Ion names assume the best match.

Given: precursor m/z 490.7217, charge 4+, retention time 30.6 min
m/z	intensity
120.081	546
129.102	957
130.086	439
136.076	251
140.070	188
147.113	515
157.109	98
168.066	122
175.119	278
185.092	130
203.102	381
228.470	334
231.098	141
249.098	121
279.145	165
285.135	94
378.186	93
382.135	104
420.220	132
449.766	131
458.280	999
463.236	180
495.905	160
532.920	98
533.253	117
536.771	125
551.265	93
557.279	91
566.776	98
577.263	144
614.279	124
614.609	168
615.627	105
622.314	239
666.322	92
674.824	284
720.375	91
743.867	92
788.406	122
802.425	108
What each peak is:
- 147.11: y1
- 788.41: y7
- 463.24: y8++
- 536.77: y9++
- 674.82: y11++
- 495.91: y12+++
- 577.26: y14+++
- 231.10: b2
- 129.10: y1-H2O
- 130.09: y1-NH3
- 203.10: a2
- 382.14: internal-DEH
- 120.08: immonium F
First choice: TEDEHFEFHSRPCPTK (prob. 90%)
PTMs: none | Calculated monoisotopic mass: 1958.8581 Da | Precursor mass error: -0.2 ppm | Intensity explained: 47% | Bond coverage: 7 of 15 | Protein match: Targeting protein for Xklp2 (TPX2, Q9ULW0) | Position in protein: 450-465 | Taxon: Homo sapiens | Stretches of unproven order: T1-E2, D3-E4, F6-E7, S10-T15

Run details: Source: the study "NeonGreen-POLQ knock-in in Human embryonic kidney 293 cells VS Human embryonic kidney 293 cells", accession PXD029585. In terms of species, the sample is from Homo sapiens. The sample: strain: HEK-293T; material: nuclear extract; extract: mNeonGreen-Trap immunoprecipitation. The peptides result from digestion with trypsin. Instrument used: Orbitrap Exploris 480. Fragmentation used: HCD.